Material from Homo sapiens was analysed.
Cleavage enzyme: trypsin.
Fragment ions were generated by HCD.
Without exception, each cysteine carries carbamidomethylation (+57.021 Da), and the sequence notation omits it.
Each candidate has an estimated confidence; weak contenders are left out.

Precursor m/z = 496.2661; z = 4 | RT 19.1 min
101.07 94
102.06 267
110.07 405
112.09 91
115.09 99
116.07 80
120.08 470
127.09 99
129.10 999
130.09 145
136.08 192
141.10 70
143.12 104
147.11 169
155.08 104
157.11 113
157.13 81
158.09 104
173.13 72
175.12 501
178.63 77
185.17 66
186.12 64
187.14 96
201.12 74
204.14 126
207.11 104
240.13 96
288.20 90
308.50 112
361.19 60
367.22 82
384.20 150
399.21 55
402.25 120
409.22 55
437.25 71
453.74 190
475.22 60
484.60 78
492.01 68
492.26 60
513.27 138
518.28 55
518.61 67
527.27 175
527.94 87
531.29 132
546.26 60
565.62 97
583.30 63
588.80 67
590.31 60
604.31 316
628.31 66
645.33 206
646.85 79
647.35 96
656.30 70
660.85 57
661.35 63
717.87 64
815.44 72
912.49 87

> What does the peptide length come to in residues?
Residues: 17.

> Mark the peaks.
y1 (175.12), y2 (288.20), y3 (402.25), y4 (531.29), y5 (645.33), y7 (815.44), y8 (912.49), b2^2+ (157.11), b7^2+ (384.20), b8^3+ (308.50), b13^3+ (484.60), b15^3+ (565.62), y1-NH3 (158.09), y4-H2O (513.27), y5-NH3 (628.31), y7-H2O^2+ (399.21), b3-NH3 (367.22), b8-NH3^2+ (453.74), b9-NH3^2+ (527.27), b11-NH3^2+ (604.31), b12-NH3^2+ (660.85), b13-NH3^2+ (717.87), precursor-NH3^4+ (492.01), precursor^3+ (661.35), internal-PG-CO (127.09), internal-PG (155.08), imm E (102.06), imm R-NH3 (112.09), imm F (120.08), precursor-NH3^4+ 13C (492.26)

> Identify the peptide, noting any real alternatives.
RRAPGNDRFPGLNENLR
Posterior probability: 99%

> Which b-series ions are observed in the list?
b2, b7, b8, b13 and b15.

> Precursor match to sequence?
We calculate m/z 496.2661, so the error is -0.1 ppm.

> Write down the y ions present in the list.
y1, y2, y3, y4, y5, y7 and y8.

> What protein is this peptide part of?
Dedicator of cytokinesis protein 8 (DOCK8, Q8NF50), residues 1381 to 1397.